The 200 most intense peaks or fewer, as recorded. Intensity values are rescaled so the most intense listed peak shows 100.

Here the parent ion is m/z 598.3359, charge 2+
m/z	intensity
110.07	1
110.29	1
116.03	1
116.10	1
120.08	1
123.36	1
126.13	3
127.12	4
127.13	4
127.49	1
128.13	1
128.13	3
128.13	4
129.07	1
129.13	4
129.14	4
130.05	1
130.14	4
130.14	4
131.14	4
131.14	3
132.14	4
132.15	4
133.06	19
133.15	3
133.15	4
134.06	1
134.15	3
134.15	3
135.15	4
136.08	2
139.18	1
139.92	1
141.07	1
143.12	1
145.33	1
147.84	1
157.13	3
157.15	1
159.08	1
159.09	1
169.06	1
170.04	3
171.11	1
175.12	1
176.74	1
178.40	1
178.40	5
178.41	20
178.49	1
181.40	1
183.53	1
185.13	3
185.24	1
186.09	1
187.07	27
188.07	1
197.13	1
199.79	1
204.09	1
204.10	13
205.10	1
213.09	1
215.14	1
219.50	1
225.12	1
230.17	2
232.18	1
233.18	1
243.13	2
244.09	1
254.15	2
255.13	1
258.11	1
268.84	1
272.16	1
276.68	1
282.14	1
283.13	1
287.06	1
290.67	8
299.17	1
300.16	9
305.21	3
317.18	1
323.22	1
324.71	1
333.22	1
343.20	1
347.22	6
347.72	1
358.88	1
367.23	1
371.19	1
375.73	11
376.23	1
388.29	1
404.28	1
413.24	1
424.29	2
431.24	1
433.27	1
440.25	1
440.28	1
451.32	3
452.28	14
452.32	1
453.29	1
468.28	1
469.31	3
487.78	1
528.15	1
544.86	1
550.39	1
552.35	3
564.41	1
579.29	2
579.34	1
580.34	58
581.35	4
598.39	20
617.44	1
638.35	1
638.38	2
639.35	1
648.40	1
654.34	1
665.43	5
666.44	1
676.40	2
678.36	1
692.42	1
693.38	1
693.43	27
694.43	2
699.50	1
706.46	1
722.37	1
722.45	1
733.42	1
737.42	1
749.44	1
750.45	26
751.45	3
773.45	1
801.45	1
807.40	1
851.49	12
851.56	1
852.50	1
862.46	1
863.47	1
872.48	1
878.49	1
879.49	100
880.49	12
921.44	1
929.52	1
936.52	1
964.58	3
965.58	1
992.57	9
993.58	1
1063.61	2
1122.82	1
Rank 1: (+304.21)-FQIGELAN 0.99
Mods: a TMTpro tag on the N-terminus
Molecular formula: C48[13C]7H87N11[15N]2O16
Theoretical neutral mass: 1194.6569 Da
Mass error: +0.3 ppm
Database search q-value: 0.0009
From protein: Formin-binding protein 4 (FNBP4, Q8N3X1)
What each peak is: 879.49 is b5, 580.34 is b2, 187.07 is y2-NH3, 693.43 is b3, 750.45 is b4, 452.28 is b1, 204.10 is y2, 851.49 is a5, 880.49 is b5+i, 992.57 is b6, 300.16 is y3-NH3, 665.43 is a3, 129.13 is reporter ion, 128.13 is reporter ion, 129.14 is reporter ion, 127.12 is reporter ion, 133.15 is reporter ion, 130.14 is reporter ion, 130.14 is reporter ion, 131.14 is reporter ion, 135.15 is reporter ion, 132.15 is reporter ion, 581.35 is b2+i, 127.13 is reporter ion, 132.14 is reporter ion, 126.13 is reporter ion, 131.14 is reporter ion, 128.13 is reporter ion, 305.21 is tag ion, 133.15 is reporter ion, 134.15 is reporter ion, 552.35 is a2, 185.13 is int. LA, 134.15 is reporter ion, 157.13 is int. LA-CO, 751.45 is b4+i, 964.58 is a6, 676.40 is b3-NH3, 694.43 is b3+i, 424.29 is a1, 1063.61 is b7, 243.13 is int. EL, 317.18 is y3, 852.50 is a5+i, 171.11 is int. IG, 862.46 is b5-NH3, 993.58 is b6+i, 371.19 is int. GELA, 733.42 is b4-NH3, 453.29 is b1+i, 215.14 is int. EL-CO, 186.09 is y2-H2O, 188.07 is y2-NH3+i, 120.08 is Imm-F, 413.24 is int. IGEL, 666.44 is a3+i, 722.45 is a4, 225.12 is int. EL-H2O, 863.47 is b5-NH3+i, 965.58 is a6+i, 143.12 is int. IG-CO, 116.03 is y1-NH3, 299.17 is y3-H2O, 128.13 is reporter ion, 205.10 is y2+i

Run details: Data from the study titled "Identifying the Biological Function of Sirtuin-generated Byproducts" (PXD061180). Source species: Homo sapiens. Experimental condition: strain: HCT116; material: cell lysate; extract: soluble fraction after 48-58 °C heat gradient; multiplexed treatments: water control, O-acetyl-ADP-ribose, ADP-ribose, nicotinamide, NAD, AMP (1 mM each). Protein cleavage by trypsin. Mass spectrometer: Orbitrap Fusion Lumos. Fragmentation method: HCD.